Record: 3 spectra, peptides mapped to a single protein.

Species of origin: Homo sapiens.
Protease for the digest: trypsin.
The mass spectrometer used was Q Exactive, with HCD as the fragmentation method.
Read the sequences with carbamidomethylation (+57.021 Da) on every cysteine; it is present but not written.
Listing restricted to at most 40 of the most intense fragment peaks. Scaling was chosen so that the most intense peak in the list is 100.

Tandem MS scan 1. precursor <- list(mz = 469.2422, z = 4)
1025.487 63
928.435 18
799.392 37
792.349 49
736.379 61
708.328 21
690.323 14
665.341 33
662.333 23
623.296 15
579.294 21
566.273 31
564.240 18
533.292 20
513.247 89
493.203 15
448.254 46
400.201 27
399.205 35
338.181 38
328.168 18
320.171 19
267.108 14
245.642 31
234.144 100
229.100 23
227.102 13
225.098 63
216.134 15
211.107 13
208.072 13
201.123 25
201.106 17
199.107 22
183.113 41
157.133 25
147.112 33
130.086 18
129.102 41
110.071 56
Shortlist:
* LSHPMVAIPEHEALDSK	99%
Peak identities:
mz,ion
110.071,imm. H
129.102,y1-H2O
130.086,y1-NH3
147.112,y1
183.113,b2-H2O
199.107,internal PE-CO
201.106,internal PM-CO
201.123,b2
216.134,y2-H2O
225.098,internal SH
227.102,internal PE
229.100,internal PM
234.144,y2
267.108,internal EH
320.171,b3-H2O
328.168,internal PMV
338.181,b3
399.205,internal PMVA
400.201,y7^2+
493.203,internal PEHE
513.247,y9^2+
533.292,y5
564.240,internal PEHEA
566.273,b5
662.333,y6
665.341,b6
736.379,b7
799.392,y7
928.435,y8
1025.487,y9

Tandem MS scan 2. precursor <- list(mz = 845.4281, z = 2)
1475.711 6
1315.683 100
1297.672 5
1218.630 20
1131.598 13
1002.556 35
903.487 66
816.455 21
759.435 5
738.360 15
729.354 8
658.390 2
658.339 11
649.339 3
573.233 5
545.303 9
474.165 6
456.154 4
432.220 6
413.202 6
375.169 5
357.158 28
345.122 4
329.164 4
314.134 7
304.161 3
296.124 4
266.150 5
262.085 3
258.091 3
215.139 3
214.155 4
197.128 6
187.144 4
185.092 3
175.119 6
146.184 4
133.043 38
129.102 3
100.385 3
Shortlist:
* LTCPSEVSGTILQER	99%
Peak identities:
mz,ion
133.043,imm. C(cam)
175.119,y1
185.092,internal PS
187.144,a2
197.128,b2-H2O
215.139,b2
258.091,internal CP
262.085,internal TC
296.124,internal PSE-H2O
304.161,y2
314.134,internal PSE
345.122,internal CPS
357.158,b3-H2O
375.169,b3
413.202,internal PSEV
432.220,y3
474.165,internal CPSE
545.303,y4
649.339,y12-H2O^2+
658.339,y12^2+
658.390,y5
729.354,y13-H2O^2+
738.360,y13^2+
759.435,y6
816.455,y7
903.487,y8
1002.556,y9
1131.598,y10
1218.630,y11
1297.672,y12-H2O
1315.683,y12
1475.711,y13

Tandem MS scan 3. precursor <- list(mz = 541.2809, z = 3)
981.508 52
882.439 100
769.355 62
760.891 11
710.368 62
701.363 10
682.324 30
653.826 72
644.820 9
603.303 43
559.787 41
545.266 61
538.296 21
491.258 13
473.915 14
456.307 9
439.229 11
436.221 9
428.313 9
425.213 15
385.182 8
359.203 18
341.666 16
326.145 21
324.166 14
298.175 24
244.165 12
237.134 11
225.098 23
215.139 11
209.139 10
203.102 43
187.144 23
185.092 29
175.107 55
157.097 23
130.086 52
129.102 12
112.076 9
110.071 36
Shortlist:
* TTLTSHVLSHGESPR	99%
Peak identities:
mz,ion
110.071,imm. H
175.107,a2
185.092,b2-H2O
187.144,internal TL-CO
203.102,b2
209.139,internal HV-CO
215.139,internal TL
225.098,internal SH
237.134,internal HV
298.175,b3-H2O
324.166,internal SHV
326.145,internal TSH
341.666,y6^2+
359.203,y3
385.182,y7^2+
425.213,internal TSHV
436.221,y12^3+
439.229,internal LTSH
473.915,y13^3+
491.258,y9^2+
545.266,y5
559.787,y10^2+
603.303,y11^2+
644.820,y12-H2O^2+
653.826,y12^2+
682.324,y6
701.363,y13-H2O^2+
710.368,y13^2+
760.891,y14^2+
769.355,y7
882.439,y8
981.508,y9

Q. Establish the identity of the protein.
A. Muscular LMNA-interacting protein (MLIP, Q5VWP3).

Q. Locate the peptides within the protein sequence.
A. LTCPSEVSGTILQER (106-120), TTLTSHVLSHGESPR (330-344), LSHPMVAIPEHEALDSK (975-991).

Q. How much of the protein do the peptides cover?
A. Coverage by residue: 47 of 993 (5%).